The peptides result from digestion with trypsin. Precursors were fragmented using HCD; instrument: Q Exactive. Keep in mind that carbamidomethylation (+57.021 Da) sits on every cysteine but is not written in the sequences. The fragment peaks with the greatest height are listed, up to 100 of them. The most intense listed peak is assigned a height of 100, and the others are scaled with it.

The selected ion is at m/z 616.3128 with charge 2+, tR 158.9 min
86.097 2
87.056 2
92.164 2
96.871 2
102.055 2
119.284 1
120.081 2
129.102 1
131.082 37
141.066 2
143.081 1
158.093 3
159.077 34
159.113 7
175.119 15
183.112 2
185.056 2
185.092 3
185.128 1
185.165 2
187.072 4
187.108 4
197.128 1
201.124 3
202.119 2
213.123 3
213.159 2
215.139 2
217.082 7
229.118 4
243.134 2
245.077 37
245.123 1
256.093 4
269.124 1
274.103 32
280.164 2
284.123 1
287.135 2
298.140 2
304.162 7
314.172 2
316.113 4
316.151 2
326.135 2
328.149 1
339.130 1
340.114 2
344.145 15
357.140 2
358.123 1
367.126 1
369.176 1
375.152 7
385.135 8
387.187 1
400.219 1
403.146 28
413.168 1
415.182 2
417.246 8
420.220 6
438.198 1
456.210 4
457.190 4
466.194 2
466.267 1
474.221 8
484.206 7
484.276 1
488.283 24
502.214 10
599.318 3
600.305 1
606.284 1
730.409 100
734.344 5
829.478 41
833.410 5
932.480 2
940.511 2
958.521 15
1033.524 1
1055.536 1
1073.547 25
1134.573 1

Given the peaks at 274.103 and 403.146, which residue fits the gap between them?
A gap of 129.043 fits glutamate (E), residue mass 129.043.

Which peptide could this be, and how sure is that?
SADEVIEALER [confident]

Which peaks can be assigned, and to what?
86.097 = immonium L/I | 102.055 = immonium E | 131.082 = a2 | 141.066 = b2-H2O | 158.093 = y1-NH3 | 159.077 = b2 | 175.119 = y1 | 185.128 = internal-AL | 185.165 = internal-VI-CO | 187.072 = internal-AD | 201.124 = internal-EV-CO | 213.159 = internal-VI | 215.139 = internal-IE-CO | 217.082 = internal-DE-CO | 229.118 = internal-EV | 243.134 = internal-IE | 245.077 = internal-DE | 256.093 = b3-H2O | 274.103 = b3 | 287.135 = y2-NH3 | 304.162 = y2 | 314.172 = internal-IEA | 316.113 = internal-ADE | 326.135 = internal-DEV-H2O | 344.145 = internal-DEV | 375.152 = a4 | 385.135 = b4-H2O | 400.219 = y3-NH3 | 403.146 = b4 | 415.182 = internal-ADEV | 417.246 = y3 | 474.221 = a5 | 484.206 = b5-H2O | 488.283 = y4 | 502.214 = b5 | 599.318 = y5-H2O | 600.305 = y5-NH3 | 730.409 = y6 | 829.478 = y7 | 940.511 = y8-H2O | 958.521 = y8 | 1055.536 = y9-H2O | 1073.547 = y9